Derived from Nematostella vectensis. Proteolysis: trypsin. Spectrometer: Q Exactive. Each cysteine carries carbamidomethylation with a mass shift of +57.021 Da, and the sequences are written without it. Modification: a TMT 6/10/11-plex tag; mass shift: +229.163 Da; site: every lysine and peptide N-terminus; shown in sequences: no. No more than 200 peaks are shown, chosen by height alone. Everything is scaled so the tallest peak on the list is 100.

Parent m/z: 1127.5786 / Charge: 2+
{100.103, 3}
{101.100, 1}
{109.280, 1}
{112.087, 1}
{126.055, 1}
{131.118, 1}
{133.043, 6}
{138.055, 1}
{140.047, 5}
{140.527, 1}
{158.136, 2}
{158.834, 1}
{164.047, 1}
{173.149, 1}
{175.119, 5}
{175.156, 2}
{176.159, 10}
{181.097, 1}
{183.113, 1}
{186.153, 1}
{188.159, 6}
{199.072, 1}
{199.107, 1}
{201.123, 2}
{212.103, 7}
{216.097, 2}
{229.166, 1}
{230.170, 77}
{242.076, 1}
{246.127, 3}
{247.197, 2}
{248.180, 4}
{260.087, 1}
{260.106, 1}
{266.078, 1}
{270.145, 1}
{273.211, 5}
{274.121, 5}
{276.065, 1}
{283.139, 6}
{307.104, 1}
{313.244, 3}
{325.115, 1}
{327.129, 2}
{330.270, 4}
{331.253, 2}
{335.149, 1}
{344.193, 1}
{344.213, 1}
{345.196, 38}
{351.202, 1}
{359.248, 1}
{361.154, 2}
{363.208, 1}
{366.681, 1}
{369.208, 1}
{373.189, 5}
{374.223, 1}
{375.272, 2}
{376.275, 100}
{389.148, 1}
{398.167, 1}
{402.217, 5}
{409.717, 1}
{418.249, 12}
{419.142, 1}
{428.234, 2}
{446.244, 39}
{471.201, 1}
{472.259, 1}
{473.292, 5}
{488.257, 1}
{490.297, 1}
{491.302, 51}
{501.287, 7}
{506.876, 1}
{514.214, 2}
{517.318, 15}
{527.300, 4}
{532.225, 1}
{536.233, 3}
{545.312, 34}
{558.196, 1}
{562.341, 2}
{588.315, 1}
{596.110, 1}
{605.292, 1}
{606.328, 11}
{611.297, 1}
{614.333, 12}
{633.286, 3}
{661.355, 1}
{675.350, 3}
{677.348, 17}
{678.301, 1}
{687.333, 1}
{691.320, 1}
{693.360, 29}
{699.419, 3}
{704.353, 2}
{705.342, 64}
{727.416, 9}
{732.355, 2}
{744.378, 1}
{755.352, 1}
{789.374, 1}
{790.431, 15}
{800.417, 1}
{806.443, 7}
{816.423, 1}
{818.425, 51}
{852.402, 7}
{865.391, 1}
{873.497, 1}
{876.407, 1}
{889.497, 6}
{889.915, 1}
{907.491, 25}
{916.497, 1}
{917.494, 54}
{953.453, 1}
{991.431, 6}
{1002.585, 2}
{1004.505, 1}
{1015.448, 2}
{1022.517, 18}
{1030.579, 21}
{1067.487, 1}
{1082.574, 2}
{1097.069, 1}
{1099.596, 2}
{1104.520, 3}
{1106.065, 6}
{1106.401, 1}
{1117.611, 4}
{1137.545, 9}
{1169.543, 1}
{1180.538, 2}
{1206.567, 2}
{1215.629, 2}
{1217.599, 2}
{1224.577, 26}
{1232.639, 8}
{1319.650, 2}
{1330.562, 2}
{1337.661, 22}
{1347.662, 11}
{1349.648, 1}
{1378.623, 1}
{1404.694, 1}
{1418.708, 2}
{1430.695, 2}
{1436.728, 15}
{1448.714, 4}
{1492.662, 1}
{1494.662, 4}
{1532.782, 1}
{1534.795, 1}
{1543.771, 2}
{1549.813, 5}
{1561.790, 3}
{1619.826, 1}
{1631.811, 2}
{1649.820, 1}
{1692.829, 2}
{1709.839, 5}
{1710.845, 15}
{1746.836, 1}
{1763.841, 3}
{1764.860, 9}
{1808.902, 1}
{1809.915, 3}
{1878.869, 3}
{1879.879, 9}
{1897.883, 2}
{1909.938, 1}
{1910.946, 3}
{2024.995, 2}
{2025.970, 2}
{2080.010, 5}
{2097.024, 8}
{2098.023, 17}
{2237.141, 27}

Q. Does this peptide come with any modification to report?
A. No reportable modification.

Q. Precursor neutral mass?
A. Take the m/z, subtract 1.00728, multiply what remains by 2, and you get 2253.143 Da.

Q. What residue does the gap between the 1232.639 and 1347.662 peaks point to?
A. The gap is 115.023, which matches aspartate (D), residue mass 115.027.

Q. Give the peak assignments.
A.
| m/z | ion |
|---|---|
| 133.043 | imm C(cam) |
| 183.113 | internal-TV-H2O |
| 201.123 | internal-TV |
| 230.170 | intact tag |
| 246.127 | internal-CI-CO |
| 260.106 | internal-VC |
| 274.121 | internal-CI |
| 345.196 | b1 |
| 359.248 | y1-NH3 |
| 361.154 | internal-TVC |
| 373.189 | internal-VCI |
| 376.275 | y1 |
| 418.249 | a2 |
| 419.142 | internal-SDDT |
| 428.234 | b2-H2O |
| 446.244 | b2 |
| 472.259 | internal-VCIV |
| 473.292 | y2-H2O |
| 491.302 | y2 |
| 517.318 | a3 |
| 527.300 | b3-H2O |
| 545.312 | b3 |
| 588.315 | y3-H2O |
| 606.328 | y3 |
| 675.350 | y4-H2O |
| 677.348 | a4 |
| 687.333 | b4-H2O |
| 693.360 | y4 |
| 705.342 | b4 |
| 790.431 | a5 |
| 800.417 | b5-H2O |
| 806.443 | y5 |
| 818.425 | b5 |
| 889.497 | a6 |
| 907.491 | y6 |
| 917.494 | b6 |
| 1002.585 | a7 |
| 1004.505 | y7-H2O |
| 1022.517 | y7 |
| 1030.579 | b7 |
| 1099.596 | b8-H2O |
| 1117.611 | b8 |
| 1137.545 | y8 |
| 1206.567 | y9-H2O |
| 1224.577 | y9 |
| 1232.639 | b9 |
| 1319.650 | y10-H2O |
| 1337.661 | y10 |
| 1347.662 | b10 |
| 1418.708 | y11-H2O |
| 1430.695 | b11-H2O |
| 1436.728 | y11 |
| 1448.714 | b11 |
| 1532.782 | y12-NH3 |
| 1543.771 | b12-H2O |
| 1549.813 | y12 |
| 1561.790 | b12 |
| 1692.829 | y13-NH3 |
| 1709.839 | y13 |
| 1763.841 | b14 |
| 1808.902 | y14 |
| 1878.869 | b15 |

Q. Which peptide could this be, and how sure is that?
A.
1) DTVCIVLSDDTISDDK: 0.99

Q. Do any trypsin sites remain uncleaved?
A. Missed cleavages: none.